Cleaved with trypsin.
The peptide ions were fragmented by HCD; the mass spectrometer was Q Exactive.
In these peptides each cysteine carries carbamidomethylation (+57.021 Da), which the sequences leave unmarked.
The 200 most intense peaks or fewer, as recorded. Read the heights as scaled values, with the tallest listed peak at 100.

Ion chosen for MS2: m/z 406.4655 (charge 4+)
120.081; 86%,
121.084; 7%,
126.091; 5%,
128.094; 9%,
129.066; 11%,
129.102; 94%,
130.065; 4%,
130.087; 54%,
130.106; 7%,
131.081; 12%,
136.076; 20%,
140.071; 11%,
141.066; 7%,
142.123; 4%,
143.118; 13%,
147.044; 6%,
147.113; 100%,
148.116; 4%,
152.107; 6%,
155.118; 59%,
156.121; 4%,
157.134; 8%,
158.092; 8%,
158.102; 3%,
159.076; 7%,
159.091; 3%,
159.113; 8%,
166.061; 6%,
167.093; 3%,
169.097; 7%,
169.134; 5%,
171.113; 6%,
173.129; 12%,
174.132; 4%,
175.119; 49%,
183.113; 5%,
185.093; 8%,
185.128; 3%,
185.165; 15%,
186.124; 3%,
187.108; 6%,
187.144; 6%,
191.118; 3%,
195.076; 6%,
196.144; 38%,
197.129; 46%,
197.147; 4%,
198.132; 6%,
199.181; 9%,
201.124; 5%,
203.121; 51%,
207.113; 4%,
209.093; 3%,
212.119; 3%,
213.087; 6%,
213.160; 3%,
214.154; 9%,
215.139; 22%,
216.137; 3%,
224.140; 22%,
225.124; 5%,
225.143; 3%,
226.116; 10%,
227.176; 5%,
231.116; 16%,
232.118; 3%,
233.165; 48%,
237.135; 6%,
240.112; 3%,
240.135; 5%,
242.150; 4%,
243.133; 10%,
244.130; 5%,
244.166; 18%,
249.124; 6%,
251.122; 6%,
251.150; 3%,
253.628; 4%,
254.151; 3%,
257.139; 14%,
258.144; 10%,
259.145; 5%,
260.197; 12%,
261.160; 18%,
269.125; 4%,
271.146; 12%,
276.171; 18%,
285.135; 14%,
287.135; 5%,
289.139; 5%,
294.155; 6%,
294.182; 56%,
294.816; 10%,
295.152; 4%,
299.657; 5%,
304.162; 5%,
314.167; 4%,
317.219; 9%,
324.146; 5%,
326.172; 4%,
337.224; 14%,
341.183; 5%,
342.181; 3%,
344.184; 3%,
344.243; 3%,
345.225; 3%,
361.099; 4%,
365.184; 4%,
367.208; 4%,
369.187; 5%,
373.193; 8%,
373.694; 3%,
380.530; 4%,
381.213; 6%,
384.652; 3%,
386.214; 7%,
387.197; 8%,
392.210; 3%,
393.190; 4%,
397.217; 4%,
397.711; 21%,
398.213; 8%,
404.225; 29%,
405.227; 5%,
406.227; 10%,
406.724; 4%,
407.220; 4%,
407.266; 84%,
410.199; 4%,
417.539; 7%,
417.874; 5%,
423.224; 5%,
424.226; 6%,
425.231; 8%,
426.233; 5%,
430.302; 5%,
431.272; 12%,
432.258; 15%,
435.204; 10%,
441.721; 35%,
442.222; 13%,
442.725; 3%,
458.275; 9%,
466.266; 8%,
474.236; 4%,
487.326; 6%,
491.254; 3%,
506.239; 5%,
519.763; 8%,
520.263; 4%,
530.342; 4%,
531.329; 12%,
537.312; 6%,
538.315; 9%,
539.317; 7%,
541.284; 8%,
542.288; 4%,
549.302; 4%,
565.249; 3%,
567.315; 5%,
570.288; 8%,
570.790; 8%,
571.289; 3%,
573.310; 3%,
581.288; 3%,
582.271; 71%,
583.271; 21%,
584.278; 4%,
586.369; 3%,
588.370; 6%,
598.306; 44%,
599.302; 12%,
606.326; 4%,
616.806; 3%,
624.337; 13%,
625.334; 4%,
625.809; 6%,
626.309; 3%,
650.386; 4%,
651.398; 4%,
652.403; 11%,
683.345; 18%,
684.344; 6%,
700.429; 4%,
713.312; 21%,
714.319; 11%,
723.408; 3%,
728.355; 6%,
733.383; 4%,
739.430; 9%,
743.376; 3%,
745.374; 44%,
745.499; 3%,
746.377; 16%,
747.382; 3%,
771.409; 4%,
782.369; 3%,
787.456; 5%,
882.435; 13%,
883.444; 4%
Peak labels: 175.12 is y1 +R, 404.23 is y3 +QT, 541.28 is y4 +H, 271.15 is y4^2+, 598.31 is y5 +G, 299.66 is y5^2+, 745.37 is y6 +F, 373.19 is y6^2+, 882.44 is y7 +H, 441.72 is y7^2+, 294.82 is y7^3+, 491.25 is y8^2+ +V, 519.76 is y9^2+ +G, 570.29 is y10^2+ +T, 380.53 is y10^3+, 242.15 is b2 +QL, 158.09 is y1-NH3, 386.21 is y3-H2O, 387.20 is y3-NH3, 728.36 is y6-NH3, 625.81 is y11-H2O^2+, 224.14 is b2-H2O, 225.12 is b2-NH3, 337.22 is b3-H2O, 466.27 is b4-H2O, 567.32 is b5-H2O, 624.34 is b6-H2O, 723.41 is b7-H2O, 214.15 is a2, 240.14 is int. TGV-H2O, 258.14 is int. TGV, 294.16 is int. GVH, 326.17 is int. LET-H2O, 344.18 is int. LET, 120.08 is imm F, 121.08 is imm F 13C, 225.14 is b2-H2O 13C, 295.15 is y7^3+ 13C, 373.69 is y6^2+ 13C, 405.23 is y3 13C, 442.22 is y7^2+ 13C, 442.73 is y7^2+ 13C2, 520.26 is y9^2+ 13C, 542.29 is y4 13C, 570.79 is y10^2+ 13C, 571.29 is y10^2+ 13C2, 626.31 is y11-H2O^2+ 13C, 746.38 is y6 13C, 747.38 is y6 13C2, 883.44 is y7 13C
Top candidate: QLLETGVHFGHQTR (99%)
Modified residues: none
Error: +0.2 ppm
Explained intensity: 26%
Backbone bonds with an ion: 10 of 13
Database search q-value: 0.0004
Order taken from the database: Q1-L2, L3-E4, Q12-T13